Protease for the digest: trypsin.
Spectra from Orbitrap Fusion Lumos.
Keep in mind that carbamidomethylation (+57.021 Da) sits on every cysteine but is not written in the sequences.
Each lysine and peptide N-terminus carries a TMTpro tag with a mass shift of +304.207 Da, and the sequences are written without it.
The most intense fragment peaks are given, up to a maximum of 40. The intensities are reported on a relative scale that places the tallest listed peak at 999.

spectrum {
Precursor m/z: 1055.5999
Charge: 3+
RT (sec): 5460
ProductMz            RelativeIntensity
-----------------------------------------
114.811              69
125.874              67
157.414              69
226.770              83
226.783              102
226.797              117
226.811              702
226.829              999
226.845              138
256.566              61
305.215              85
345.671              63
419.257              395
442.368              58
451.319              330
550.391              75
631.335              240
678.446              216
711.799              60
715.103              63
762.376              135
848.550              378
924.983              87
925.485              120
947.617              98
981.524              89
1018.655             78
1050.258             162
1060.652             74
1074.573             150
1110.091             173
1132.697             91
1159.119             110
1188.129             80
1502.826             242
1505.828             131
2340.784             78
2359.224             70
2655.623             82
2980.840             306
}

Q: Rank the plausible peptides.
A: NPDMPADELEKLANAVGIGAVK [very high]

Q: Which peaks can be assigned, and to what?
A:
| m/z | ion |
|---|---|
| 451.319 | y1 |
| 550.391 | y2 |
| 678.446 | y4 |
| 848.550 | y6 |
| 947.617 | y7 |
| 1018.655 | y8 |
| 1132.697 | y9 |
| 1060.652 | y15++ |
| 419.257 | b1 |
| 631.335 | b3 |
| 762.376 | b4 |
| 924.983 | b11++ |
| 981.524 | b12++ |
| 1159.119 | b16++ |
| 305.215 | cleaved tag |
| 925.485 | b11++ isotope |

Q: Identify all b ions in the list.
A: b1, b3, b4, b11, b12 and b16.